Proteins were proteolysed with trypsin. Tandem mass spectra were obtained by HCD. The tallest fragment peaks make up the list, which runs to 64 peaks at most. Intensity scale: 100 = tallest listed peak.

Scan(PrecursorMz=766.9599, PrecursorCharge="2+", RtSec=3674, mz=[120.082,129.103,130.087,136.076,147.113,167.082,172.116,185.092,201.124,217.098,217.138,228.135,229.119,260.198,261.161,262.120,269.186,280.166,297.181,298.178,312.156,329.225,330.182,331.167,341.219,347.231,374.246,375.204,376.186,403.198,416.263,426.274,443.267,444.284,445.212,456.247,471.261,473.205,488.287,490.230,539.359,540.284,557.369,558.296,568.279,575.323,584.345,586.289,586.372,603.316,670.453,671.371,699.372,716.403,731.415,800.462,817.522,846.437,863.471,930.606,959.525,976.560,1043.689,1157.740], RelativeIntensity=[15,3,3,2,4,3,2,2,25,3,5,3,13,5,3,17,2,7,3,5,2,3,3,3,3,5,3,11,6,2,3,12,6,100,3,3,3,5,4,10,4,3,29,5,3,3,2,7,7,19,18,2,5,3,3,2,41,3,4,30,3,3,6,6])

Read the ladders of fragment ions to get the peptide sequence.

The precursor ion (m/z 766.9599, charge 2+) has a neutral mass of 1531.905 Da.

The y ions, taken from the C-terminus, build up from water plus a proton (19.018):
y1 147.113: +128.095 = K
y2 260.198: +113.085 = L/I
y3 347.231: +87.033 = S
y4 444.284: +97.053 = P
y5 557.369: +113.085 = L/I
y6 670.453: +113.084 = L/I
y7 817.522: +147.069 = F
y8 930.606: +113.084 = L/I
y9 1043.689: +113.083 = L/I
y10 1157.740: +114.051 = N
From the final y ion to the full peptide (MH+): 375.17 = an unresolved gap

b series | from N-terminus | start H+ (1.007):
b2 229.119: +228.112 = possibly D + L/I, or E + V, or M + P
b3 376.186: +147.067 = F
b4 490.230: +114.044 = N
b5 603.316: +113.086 = L/I
b6 716.403: +113.087 = L/I
b7 863.471: +147.068 = F
b8 976.560: +113.089 = L/I

Together the steps give (228.112 Da)FNLLFLLPSLK, with each open stretch written as its mass. Leu and Ile weigh the same, so both are written L.

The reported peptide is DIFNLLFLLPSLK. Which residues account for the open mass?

Gap 228.112 -> DI (228.111)
Total: 1531.901 Da calculated, 1531.905 Da from the precursor.

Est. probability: 0.99
Annotated peaks: 444.28 = y4; 817.52 = y7; 930.61 = y8; 557.37 = y5; 201.12 = a2; 603.32 = b5; 670.45 = y6; 262.12 = internal-FN; 120.08 = imm(F); 229.12 = b2; 426.27 = y4-H2O; 375.20 = internal-IFN; 490.23 = b4; 586.29 = b5-NH3; 280.17 = internal-LPS-H2O; 1157.74 = y10; 1043.69 = y9; 376.19 = b3; 473.21 = b4-NH3; 260.20 = y2; 699.37 = b6-NH3; 298.18 = internal-LPS; 347.23 = y3; 147.11 = y1; 539.36 = y5-H2O; 488.29 = internal-IFNL; 863.47 = b7; 228.14 = internal-NL; 846.44 = b7-NH3; 959.53 = b8-NH3; 575.32 = a5; 261.16 = internal-IF; 129.10 = y1-H2O; 167.08 = internal-PS-H2O; 374.25 = internal-LLF; 341.22 = internal-NLL; 130.09 = y1-NH3; 716.40 = b6; 976.56 = b8; 185.09 = internal-PS